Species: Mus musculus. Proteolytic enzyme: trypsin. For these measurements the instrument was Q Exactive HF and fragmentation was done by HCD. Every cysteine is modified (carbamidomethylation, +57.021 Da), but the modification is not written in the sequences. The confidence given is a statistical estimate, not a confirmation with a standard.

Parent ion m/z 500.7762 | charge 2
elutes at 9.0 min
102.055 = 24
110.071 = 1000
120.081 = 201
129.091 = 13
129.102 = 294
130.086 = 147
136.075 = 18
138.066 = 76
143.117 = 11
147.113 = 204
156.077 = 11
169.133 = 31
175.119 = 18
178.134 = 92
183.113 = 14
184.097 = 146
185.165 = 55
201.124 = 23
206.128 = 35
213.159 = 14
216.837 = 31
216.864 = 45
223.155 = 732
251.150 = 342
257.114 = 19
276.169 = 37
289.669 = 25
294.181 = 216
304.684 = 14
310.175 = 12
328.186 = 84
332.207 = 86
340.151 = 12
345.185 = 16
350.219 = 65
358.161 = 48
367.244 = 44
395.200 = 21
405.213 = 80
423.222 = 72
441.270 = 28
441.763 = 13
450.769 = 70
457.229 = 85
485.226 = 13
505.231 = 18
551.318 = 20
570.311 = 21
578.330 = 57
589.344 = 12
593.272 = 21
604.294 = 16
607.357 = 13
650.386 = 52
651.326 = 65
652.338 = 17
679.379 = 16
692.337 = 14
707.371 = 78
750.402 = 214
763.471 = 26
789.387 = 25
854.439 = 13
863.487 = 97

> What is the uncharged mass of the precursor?
Neutral mass: 999.538 Da; formula: (m/z − 1.00728) × 2.

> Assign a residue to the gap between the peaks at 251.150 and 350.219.
The gap equals 99.069 and corresponds to valine (V), which has a residue mass of 99.068.

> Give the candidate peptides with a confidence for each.
HIVK[Succinyl]EFK
Confidence: 99%
Not ruled out: none close

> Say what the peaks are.
102.055 is immonium E; 110.071 is immonium H; 120.081 is immonium F; 129.102 is y1-H2O; 130.086 is y1-NH3; 147.113 is y1; 185.165 is int IV-CO; 213.159 is int IV; 223.155 is a2; 251.150 is b2; 276.169 is y2-H2O; 289.669 is b4^2; 294.181 is y2; 328.186 is int VK[Succinyl]; 332.207 is b3-H2O; 340.151 is int K[Succinyl]E-H2O; 345.185 is b5-H2O^2; 350.219 is b3; 358.161 is int K[Succinyl]E; 405.213 is y3-H2O; 423.222 is y3; 441.270 is int IVK[Succinyl]; 457.229 is int VK[Succinyl]E; 505.231 is int K[Succinyl]EF; 570.311 is int IVK[Succinyl]E; 578.330 is b4; 604.294 is int VK[Succinyl]EF; 679.379 is a5; 707.371 is b5; 750.402 is y5; 854.439 is b6; 863.487 is y6